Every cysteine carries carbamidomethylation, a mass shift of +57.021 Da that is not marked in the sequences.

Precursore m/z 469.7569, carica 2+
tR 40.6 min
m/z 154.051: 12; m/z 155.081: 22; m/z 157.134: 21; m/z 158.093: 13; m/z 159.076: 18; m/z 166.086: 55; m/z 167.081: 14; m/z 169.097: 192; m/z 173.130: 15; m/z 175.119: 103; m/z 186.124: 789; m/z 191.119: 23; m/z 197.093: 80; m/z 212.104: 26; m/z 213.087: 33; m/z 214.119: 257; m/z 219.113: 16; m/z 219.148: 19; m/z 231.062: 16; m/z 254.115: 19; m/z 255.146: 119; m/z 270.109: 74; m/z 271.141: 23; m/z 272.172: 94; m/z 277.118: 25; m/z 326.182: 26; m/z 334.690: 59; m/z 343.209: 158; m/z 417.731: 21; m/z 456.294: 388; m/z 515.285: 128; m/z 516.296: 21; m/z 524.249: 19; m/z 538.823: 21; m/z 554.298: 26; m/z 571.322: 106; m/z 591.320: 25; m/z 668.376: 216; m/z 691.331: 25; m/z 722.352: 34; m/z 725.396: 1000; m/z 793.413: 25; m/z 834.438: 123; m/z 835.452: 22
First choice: NVGPDIAPR
Probability: 0.99
Modifications: none | Formula: C40H67N13O13 | Theoretical neutral mass: 937.4981 Da | Explained intensity: 84% | Backbone bonds with an ion: 7 of 8 | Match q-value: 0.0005 | Neutral mass: 937.499 Da
Assignments:
internal GP 155.081
y1-NH3 158.093
internal AP 169.097
y1 175.119
a2 186.124
b2-NH3 197.093
internal PD 213.087
b2 214.119
b3-NH3 254.115
y2-NH3 255.146
internal GPD 270.109
b3 271.141
y2 272.172
y3-NH3 326.182
y6(2+) 334.690
y3 343.209
y4 456.294
y5-NH3 554.298
y5 571.322
y6 668.376
y7 725.396

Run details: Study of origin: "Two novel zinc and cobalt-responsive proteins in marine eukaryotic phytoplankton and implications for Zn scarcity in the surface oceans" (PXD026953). The sample: organism: Thalassiosira pseudonana; strain: CCMP1335; material: whole cells; treatment: cobalt added (no zinc); time: log phase; medium: EDTA-buffered trace metal seawater medium. For digestion, trypsin was used. What were the spectra measured on? Q Exactive.